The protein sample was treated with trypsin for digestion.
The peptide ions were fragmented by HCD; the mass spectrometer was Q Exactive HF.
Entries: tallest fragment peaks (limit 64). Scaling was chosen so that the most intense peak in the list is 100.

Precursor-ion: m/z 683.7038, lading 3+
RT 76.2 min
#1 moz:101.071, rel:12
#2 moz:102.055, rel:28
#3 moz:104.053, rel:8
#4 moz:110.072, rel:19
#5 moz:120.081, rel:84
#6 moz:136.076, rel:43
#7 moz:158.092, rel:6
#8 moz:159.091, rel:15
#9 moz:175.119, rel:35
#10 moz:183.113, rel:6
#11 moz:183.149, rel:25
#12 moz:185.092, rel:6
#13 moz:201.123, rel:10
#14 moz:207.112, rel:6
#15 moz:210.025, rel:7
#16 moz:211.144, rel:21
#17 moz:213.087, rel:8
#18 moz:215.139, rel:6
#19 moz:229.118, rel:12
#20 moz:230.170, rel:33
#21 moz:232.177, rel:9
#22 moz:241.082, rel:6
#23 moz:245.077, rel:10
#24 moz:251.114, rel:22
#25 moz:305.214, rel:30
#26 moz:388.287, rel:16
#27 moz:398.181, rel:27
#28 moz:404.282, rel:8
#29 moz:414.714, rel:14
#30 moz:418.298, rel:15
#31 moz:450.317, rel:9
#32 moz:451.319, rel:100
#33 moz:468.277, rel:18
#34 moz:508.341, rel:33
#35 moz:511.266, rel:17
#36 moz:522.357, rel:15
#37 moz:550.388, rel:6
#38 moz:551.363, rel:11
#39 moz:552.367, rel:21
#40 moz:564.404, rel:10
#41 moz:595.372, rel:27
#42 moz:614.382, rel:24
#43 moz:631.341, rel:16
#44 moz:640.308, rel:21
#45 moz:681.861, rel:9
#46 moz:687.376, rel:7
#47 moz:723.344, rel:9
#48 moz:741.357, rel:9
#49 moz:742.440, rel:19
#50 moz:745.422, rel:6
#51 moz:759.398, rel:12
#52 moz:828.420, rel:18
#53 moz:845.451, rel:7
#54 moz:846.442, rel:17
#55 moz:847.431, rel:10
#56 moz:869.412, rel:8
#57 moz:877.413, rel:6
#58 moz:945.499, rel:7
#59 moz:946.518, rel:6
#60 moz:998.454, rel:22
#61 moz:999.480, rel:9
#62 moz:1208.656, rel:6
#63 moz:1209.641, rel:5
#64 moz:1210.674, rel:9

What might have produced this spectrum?
* [Acetyl]-AHFLETQEPLVFSGK[TMTpro] (prob. 99%)

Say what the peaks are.
101.071 Imm-Q, 102.055 Imm-E, 110.072 Imm-H, 120.081 Imm-F, 251.114 b2, 305.214 tag ion, 398.181 b3, 451.319 y1, 508.341 y2, 511.266 b4, 595.372 y3, 640.308 b5, 723.344 b6-H2O, 741.357 b6, 742.440 y4, 869.412 b7, 998.454 b8

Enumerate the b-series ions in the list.
b2, b3, b4, b5, b6, b7 and b8.

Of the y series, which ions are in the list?
y1, y2, y3 and y4.

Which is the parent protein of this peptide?
Methionine gamma-lyase (MGL, Q9SGU9), residues 2 to 16 (shared; other genes: 2).

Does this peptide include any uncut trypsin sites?
No missed cleavages.